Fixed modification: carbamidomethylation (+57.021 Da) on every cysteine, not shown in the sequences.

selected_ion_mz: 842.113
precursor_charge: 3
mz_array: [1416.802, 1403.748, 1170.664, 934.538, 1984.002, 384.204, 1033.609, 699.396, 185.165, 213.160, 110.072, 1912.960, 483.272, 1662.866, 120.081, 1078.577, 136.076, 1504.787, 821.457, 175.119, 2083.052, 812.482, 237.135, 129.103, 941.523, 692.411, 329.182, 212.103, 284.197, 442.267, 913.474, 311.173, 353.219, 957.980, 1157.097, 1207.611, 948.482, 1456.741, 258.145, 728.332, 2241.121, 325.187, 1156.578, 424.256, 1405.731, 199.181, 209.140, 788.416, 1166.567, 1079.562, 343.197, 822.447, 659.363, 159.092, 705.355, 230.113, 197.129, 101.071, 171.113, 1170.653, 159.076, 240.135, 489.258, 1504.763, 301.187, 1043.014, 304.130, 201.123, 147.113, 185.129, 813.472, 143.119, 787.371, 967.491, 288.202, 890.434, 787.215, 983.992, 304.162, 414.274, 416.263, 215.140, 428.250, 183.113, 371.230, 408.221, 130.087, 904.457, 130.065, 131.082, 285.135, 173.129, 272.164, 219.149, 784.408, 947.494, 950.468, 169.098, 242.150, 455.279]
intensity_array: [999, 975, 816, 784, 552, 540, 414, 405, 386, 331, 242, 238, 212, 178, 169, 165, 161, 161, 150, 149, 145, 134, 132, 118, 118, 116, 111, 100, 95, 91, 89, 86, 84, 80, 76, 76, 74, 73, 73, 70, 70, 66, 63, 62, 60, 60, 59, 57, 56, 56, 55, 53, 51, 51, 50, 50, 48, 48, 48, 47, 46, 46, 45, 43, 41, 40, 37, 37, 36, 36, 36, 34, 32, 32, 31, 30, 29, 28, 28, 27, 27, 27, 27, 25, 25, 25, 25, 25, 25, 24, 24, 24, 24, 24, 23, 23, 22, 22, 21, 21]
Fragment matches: 175.119 is y(1) +R | 489.258 is y(3) +QW | 812.482 is y(6) +LPI | 941.523 is y(7) +E | 1078.577 is y(8) +H | 1207.611 is y(9) +E | 1403.748 is y(11) +PV | 1504.787 is y(12) +T | 788.416 is y(13)(2+) +A | 1662.866 is y(14) +S | 1912.960 is y(16) +SY | 1984.002 is y(17) +A | 2083.052 is y(18) +V | 2241.121 is y(20) +SA | 1156.578 is y(21)(2+) +A | 213.160 is b(2) +VL | 284.197 is b(3) +A | 371.230 is b(4) +S | 442.267 is b(5) +A | 699.396 is b(8) +VAS | 913.474 is b(18)(2+) | 948.482 is y(16)-17(2+) | 983.992 is y(17)-17(2+) | 353.219 is b(4)-18 | 424.256 is b(5)-18 | 904.457 is b(18)-18(2+) | 185.165 is a(2) | 414.274 is a(5) | 131.082 is int(AS-28) | 143.119 is int(AV-28) | 159.076 is int(AS) | 171.113 is int(AV) | 185.129 is int(LA) | 197.129 is int(PV) | 212.103 is int(ASA-18) | 230.113 is int(ASA) | 240.135 is int(SAV-18) | 242.150 is int(IQ) | 258.145 is int(SAV) | 329.182 is int(ASAV) | 343.197 is int(LASA) | 705.355 is int(PVEHEL) | 101.071 is immonium Q | 110.072 is immonium H | 136.076 is immonium Y | 159.092 is immonium W
Suggested sequence: VLASAVASYSATPVEHELPIQWR (confident, 99%)
PTMs: none; Bond coverage: 18 of 22; Protein: Cytoplasmic dynein 2 heavy chain 1 (Tb11.02.0030, Q386R7); Taxon: Trypanosoma brucei; Stretches of unproven order: V1-L2, P13-V14, P19-I20, Q21-W22

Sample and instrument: The sample was prepared from Trypanosoma brucei. The sample: material: cells; time: bloodstream form. The peptides come from proteins digested with trypsin. Spectrometer: Q Exactive. Note that fragments of known charge are reported as if singly charged.